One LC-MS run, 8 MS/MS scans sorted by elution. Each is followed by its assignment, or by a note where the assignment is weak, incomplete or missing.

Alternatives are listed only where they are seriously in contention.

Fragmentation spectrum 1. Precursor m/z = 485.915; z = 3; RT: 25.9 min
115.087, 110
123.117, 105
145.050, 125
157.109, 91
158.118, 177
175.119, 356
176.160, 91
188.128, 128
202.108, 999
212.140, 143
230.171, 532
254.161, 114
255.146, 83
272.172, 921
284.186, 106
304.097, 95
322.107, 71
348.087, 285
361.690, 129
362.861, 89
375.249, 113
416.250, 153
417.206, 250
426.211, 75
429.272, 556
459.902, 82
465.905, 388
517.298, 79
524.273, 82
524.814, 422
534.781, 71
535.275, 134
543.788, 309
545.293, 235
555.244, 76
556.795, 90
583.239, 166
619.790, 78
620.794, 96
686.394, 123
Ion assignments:
m/z 157.11: y1-H2O
m/z 175.12: y1
m/z 230.17: tag ion
m/z 254.16: y2-H2O
m/z 255.15: y2-NH3
m/z 272.17: y2
m/z 416.25: b1
m/z 517.30: a2
m/z 535.28: b4++
m/z 545.29: b2
Peptide call: [TMT6plex]-WEEK[TMT6plex]DPR and a calcium ion in place of two protons (+37.947 Da), position not fixed by the fragments [90%]
Precursor neutral mass: 1454.723 Da

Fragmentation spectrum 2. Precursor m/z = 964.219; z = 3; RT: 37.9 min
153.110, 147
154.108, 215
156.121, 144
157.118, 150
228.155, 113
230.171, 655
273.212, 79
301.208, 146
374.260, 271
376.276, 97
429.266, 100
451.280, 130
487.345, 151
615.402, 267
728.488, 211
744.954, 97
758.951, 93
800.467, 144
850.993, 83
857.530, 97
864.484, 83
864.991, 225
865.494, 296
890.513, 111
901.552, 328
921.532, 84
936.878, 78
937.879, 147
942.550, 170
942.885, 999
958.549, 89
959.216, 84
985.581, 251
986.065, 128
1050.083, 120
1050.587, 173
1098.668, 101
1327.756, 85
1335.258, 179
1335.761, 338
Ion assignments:
m/z 230.17: tag ion
m/z 376.28: y1
m/z 864.48: y13-H2O++
m/z 864.99: y13-NH3++
m/z 865.49: y13-NH3++ M+1
m/z 890.51: y5
m/z 958.55: y15++
m/z 1327.76: b12-H2O
Peptide call: [TMT6plex]-GRAGVSFALGISTINRGNHTYLK[TMT6plex] [30%] or [TMT6plex]-K[TMT6plex]VSVSESNVLLDEEVLTDPK[TMT6plex] via the M+2 peak [10%] or [TMT6plex]-K[TMT6plex]VSVSESN[Deamidated]VLLDEEVLTDPK[TMT6plex] via the M+1 peak [5%]
Precursor neutral mass: 2889.635 Da

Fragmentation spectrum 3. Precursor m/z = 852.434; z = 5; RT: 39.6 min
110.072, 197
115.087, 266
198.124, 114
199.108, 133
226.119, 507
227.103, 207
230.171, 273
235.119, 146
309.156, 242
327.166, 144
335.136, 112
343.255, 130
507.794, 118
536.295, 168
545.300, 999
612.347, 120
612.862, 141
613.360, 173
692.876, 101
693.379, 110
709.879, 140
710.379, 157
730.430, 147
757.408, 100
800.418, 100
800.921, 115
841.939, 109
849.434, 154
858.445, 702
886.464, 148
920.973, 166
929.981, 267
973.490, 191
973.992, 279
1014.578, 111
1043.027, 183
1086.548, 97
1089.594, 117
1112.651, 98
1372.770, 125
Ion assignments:
m/z 110.07: immonium H
m/z 198.12: int. PQ-CO
m/z 199.11: int. PE-CO
m/z 226.12: int. PQ
m/z 227.10: int. PE
m/z 230.17: tag ion
m/z 309.16: int. PQT-H2O
m/z 327.17: int. PQT
m/z 343.26: b1
m/z 507.79: b7++
m/z 536.30: y10-H2O++
m/z 545.30: y10++
m/z 612.35: y6
m/z 612.86: b9++
m/z 613.36: b9++ M+1
m/z 692.88: b10++
m/z 693.38: b10++ M+1
m/z 709.88: y13++
m/z 710.38: y13++ M+1
m/z 800.42: b12++
m/z 800.92: y15-H2O++
m/z 841.94: b13-H2O++
m/z 849.43: y16-H2O++
m/z 858.45: y16++
m/z 886.46: b14++
m/z 920.97: b15-H2O++
m/z 929.98: b15++
m/z 973.49: y18++
m/z 973.99: y18++ M+1
m/z 1014.58: b7
m/z 1043.03: b17++
m/z 1089.59: y10
Peptide call: [TMT6plex]-ITAVERDPLC[Carbamidomethyl]QSTASPEPQTEPAETLDHSPRPSVGPR via the M+3 peak [85%]
Calculated monoisotopic mass: 4254.1178 Da; Precursor neutral mass: 4257.134 Da (M+3 peak)

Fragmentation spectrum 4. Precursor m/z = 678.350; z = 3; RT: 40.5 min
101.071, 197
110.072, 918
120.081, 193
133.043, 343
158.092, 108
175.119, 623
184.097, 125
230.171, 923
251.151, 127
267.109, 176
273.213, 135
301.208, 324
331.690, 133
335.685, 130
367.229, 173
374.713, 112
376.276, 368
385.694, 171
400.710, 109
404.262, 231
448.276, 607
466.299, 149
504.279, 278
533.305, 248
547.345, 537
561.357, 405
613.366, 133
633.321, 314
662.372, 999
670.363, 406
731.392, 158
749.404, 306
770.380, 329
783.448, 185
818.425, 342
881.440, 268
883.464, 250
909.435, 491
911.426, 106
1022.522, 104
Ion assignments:
m/z 101.07: immonium Q
m/z 110.07: immonium H
m/z 120.08: immonium F
m/z 133.04: immonium C(cam)
m/z 158.09: y1-NH3
m/z 175.12: y1
m/z 230.17: tag ion
m/z 251.15: int. LH
m/z 267.11: int. HE
m/z 273.21: a1
m/z 301.21: b1
m/z 385.69: y5++
m/z 448.28: b2
m/z 504.28: y3
m/z 547.35: b3
m/z 633.32: y4
m/z 662.37: b4
m/z 731.39: b5-H2O
m/z 749.40: b5
m/z 770.38: y5
m/z 881.44: a6
m/z 883.46: y6
m/z 909.44: b6
m/z 1022.52: b7
Peptide call: [TMT6plex]-AFVDSC[Carbamidomethyl]LQLHETK[Succinyl]R [70%]
Precursor neutral mass: 2032.028 Da

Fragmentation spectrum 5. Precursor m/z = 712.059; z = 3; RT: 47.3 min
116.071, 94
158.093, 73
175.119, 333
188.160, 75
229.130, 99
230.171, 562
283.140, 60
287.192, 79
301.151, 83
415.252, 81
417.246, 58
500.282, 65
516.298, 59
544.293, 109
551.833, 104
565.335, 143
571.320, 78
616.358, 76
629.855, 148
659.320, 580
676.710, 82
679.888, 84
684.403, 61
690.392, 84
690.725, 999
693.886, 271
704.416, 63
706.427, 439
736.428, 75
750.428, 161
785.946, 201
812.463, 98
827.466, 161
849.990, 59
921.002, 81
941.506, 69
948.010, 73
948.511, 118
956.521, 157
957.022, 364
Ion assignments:
m/z 158.09: y1-NH3
m/z 175.12: y1
m/z 230.17: tag ion
m/z 287.19: b1
m/z 301.15: y2-NH3
m/z 415.25: b2
m/z 417.25: y3
m/z 500.28: y4-CH4SO
m/z 516.30: a3
m/z 544.29: b3
m/z 565.34: b6++
m/z 571.32: y5-CH4SO
m/z 629.86: b7++
m/z 659.32: b4
m/z 684.40: y6-CH4SO
m/z 690.73: precursor-CH4SO+++
m/z 693.89: b8++
m/z 750.43: b9++
m/z 785.95: b10++
m/z 812.46: y7-CH4SO
m/z 941.51: y8-CH4SO
Peptide call: [TMT6plex]-GQEDLK[TMT6plex]EQLAM[Oxidation]VE[Methyl]R [90%]
Calculated monoisotopic mass: 2133.1505 Da; Precursor neutral mass: 2133.155 Da

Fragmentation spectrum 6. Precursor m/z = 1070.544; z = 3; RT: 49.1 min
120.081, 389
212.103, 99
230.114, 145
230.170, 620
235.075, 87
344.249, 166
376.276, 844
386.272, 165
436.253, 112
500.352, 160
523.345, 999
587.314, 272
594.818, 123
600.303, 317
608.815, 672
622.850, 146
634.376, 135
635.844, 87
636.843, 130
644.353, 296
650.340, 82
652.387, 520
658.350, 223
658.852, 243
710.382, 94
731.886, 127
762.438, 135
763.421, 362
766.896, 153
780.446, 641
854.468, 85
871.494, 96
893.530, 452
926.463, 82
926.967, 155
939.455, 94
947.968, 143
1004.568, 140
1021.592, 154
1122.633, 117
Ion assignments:
m/z 120.08: immonium F
m/z 212.10: int. QT-H2O
m/z 230.11: int. QT
m/z 230.17: tag ion
m/z 235.08: int. SM[Oxidation]
m/z 376.28: y1
m/z 386.27: b1
m/z 523.35: y2
m/z 600.30: b10-NH3++
m/z 608.82: b10++
m/z 634.38: y3-H2O
m/z 652.39: y3
m/z 658.35: b11++
m/z 658.85: b11++ M+1
m/z 731.89: b12++
m/z 762.44: y4-H2O
m/z 763.42: y4-NH3
m/z 780.45: y4
m/z 893.53: y5
m/z 1004.57: y6-NH3
m/z 1021.59: y6
m/z 1122.63: y7
Peptide call: [TMT6plex]-RRAGAEGSSN[Deamidated]VFSM[Oxidation]FDQTQIQEFK[TMT6plex] via the M+1 peak [90%]
Calculated monoisotopic mass: 3207.6025 Da; Precursor neutral mass: 3208.610 Da (M+1 peak)

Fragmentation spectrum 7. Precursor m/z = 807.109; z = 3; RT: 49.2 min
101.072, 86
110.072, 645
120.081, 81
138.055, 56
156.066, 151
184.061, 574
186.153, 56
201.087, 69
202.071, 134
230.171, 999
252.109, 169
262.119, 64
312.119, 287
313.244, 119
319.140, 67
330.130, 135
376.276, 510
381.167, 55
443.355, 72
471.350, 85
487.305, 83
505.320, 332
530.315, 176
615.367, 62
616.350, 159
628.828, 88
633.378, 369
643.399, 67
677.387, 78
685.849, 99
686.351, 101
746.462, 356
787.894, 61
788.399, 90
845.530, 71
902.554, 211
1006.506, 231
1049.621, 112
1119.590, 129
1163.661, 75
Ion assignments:
m/z 101.07: immonium Q
m/z 110.07: immonium H
m/z 120.08: immonium F
m/z 230.17: tag ion
m/z 252.11: int. HN
m/z 262.12: int. NF
m/z 319.14: int. NFG
m/z 376.28: y1
m/z 487.31: y2-H2O
m/z 505.32: y2
m/z 615.37: y3-H2O
m/z 616.35: y3-NH3
m/z 628.83: b8++
m/z 633.38: y3
m/z 685.85: b9++
m/z 686.35: b9++ M+1
m/z 746.46: y4
m/z 787.89: b11++
m/z 788.40: b11++ M+1
m/z 845.53: y5
m/z 902.55: y6
m/z 1006.51: b6
m/z 1049.62: y7
m/z 1119.59: b7
m/z 1163.66: y8
Peptide call: [TMT6plex]-TQFGDK[Succinyl]IHNFGVIQEK[TMT6plex] [85%]
Calculated monoisotopic mass: 2418.2949 Da; Precursor neutral mass: 2418.305 Da

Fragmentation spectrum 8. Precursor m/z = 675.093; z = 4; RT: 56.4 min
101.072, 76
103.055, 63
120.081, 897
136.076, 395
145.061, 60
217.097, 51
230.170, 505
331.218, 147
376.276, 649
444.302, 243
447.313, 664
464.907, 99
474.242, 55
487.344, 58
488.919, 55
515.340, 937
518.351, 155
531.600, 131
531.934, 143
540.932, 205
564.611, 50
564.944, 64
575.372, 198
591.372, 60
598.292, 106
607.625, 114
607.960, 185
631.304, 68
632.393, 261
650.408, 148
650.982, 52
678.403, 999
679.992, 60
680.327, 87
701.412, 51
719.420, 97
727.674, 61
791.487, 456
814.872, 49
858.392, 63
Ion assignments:
m/z 101.07: immonium Q
m/z 120.08: immonium F
m/z 136.08: immonium Y
m/z 145.06: int. SG
m/z 230.17: tag ion
m/z 331.22: b1
m/z 376.28: y1
m/z 444.30: b2
m/z 447.31: y2
m/z 487.34: a3
m/z 515.34: b3
m/z 518.35: y3
m/z 575.37: y4
m/z 632.39: y5
m/z 650.41: a4
m/z 678.40: b4
m/z 701.41: y6-H2O
m/z 719.42: y6
m/z 791.49: b5
Peptide call: [TMT6plex]-TLAYLFSGAQTAEAEASSGGAAK[TMT6plex] + a calcium ion in place of two protons (+37.947 Da) (site open) [90%]
Precursor neutral mass: 2696.343 Da

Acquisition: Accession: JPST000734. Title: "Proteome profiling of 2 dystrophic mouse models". Material from Mus musculus was analysed. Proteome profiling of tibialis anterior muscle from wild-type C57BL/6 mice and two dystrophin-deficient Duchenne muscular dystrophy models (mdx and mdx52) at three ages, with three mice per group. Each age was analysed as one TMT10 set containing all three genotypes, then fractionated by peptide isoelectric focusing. Sample conditions: strain: C57BL/6 background; material: tibialis anterior muscle; health: mixed: healthy and Duchenne muscular dystrophy models; time: 16 weeks of age; multiplexed genotypes: wild type, mdx, mdx52 (3 mice each); fraction: IEF fraction 60. Proteins were subjected to digestion with trypsin. Recorded with HCD fragmentation (instrument: Q Exactive).